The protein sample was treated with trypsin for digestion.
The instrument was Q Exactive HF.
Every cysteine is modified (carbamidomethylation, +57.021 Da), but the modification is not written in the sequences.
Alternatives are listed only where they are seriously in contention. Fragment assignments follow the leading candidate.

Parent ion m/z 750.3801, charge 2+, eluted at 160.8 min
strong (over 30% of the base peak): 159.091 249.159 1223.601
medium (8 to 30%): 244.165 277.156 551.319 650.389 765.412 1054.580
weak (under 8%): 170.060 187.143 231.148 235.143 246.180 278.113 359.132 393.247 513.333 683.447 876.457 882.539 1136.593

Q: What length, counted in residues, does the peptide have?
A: The peptide is 13 residues long.

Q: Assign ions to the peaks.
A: immonium W = 159.09, y2 = 246.18, a2 = 249.16, b2 = 277.16, y3 = 393.25, y5 = 551.32, y6 = 650.39, y7 = 765.41, y8-NH3 = 876.46, y10 = 1136.59, y11 = 1223.60

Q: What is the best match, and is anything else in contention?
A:
* YISGWQDVGTFVK: 99%

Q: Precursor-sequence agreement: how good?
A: The calculated m/z is 750.3801, so the error is 0.0 ppm.